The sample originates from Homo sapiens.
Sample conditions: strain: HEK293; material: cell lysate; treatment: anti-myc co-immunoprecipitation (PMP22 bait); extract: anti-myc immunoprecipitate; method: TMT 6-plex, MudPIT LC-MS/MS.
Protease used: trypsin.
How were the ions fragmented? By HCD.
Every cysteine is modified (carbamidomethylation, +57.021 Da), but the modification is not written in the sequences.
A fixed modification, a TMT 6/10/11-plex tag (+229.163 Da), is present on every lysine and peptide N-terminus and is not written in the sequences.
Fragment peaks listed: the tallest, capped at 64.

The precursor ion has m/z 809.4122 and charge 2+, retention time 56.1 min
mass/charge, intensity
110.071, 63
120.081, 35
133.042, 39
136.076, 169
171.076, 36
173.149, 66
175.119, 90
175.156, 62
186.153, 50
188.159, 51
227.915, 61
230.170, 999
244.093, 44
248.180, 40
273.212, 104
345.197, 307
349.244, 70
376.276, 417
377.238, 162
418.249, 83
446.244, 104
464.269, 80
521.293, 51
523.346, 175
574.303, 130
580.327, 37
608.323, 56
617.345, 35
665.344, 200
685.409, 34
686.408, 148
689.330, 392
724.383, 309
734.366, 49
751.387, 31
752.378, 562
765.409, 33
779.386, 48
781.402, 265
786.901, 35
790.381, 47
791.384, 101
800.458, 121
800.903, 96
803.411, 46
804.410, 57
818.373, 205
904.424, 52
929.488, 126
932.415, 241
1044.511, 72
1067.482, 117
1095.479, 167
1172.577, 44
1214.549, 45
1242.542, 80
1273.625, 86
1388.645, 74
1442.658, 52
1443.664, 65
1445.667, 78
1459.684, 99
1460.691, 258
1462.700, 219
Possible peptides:
  DTQDENYFK | 0.99
Chemical formula: C66[13C]8H110N14[15N]2O24; Calculated mass: 1616.8088 Da; Cleavages seen: 8 of 8; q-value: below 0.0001; Protein: Tyrosine-protein phosphatase non-receptor type 13 (PTPN13, Q12923); Location: 248-256
Fragment ions: 230.170 whole tag, 376.276 y1, 689.330 b4, 345.197 b1, 932.415 b6, 818.373 b5, 523.346 y2, 136.076 immonium Y, 1095.479 b7, 686.408 y3, 574.303 b3, 929.488 y5, 1067.482 a7, 446.244 b2, 800.903 p-NH3^2, 1273.625 y8, 418.249 a2, 1242.542 b8, 1044.511 y6, 904.424 a6, 790.381 a5, 1214.549 a8, 1172.577 y7, 120.081 immonium F